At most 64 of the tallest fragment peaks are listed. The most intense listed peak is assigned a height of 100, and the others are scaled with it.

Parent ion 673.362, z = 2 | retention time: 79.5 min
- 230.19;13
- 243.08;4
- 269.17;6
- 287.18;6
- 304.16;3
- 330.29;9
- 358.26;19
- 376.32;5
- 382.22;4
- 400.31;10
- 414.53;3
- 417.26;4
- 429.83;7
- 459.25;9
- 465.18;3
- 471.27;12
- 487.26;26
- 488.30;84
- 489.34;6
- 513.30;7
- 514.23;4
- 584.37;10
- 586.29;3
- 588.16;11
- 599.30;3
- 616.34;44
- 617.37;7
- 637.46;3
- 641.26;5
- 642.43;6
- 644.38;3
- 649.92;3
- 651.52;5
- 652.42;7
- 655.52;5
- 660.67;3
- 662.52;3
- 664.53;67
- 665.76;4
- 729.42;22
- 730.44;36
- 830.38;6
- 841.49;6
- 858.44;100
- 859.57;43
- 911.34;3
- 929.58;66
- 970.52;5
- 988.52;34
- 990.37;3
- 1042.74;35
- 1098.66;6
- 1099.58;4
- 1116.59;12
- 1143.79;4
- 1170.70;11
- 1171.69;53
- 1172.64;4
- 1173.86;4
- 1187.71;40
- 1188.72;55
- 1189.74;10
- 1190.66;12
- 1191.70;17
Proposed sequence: [TMT6plex]-QEELEALER, probability 99%
Modifications: a TMT 6/10/11-plex tag on the N-terminus
Formula: C54[13C]4H97N14[15N]O21
Calculated mass: 1344.7088 Da
Backbone bonds with an ion: 8 of 8
Taxon: Paratrimastix pyriformis
Measured neutral mass: 1344.709 Da
Residues the ladder does not order: none
Fragment matches:
287.18,y2-NH3
304.16,y2
330.29,a1
358.26,b1
400.31,y3-NH3
417.26,y3
459.25,a2
471.27,y4-NH3
487.26,b2
488.30,y4
489.34,y4 13C
616.34,b3
664.53,precursor-H2O(2+)
729.42,b4
730.44,y6
858.44,b5
929.58,b6
970.52,y8-H2O
988.52,y8
1042.74,b7
1171.69,b8
1172.64,b8 13C

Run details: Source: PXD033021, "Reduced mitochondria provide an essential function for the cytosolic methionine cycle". The sample derives from Paratrimastix pyriformis. Sample conditions: material: cells; tmt channels: differential centrifugation subcellular fractions (LOPIT). enzyme=trypsin. Mass spectrometer: Orbitrap Fusion. Fragmentation method: CID. Expect fragment mass errors of up to 0.5 m/z.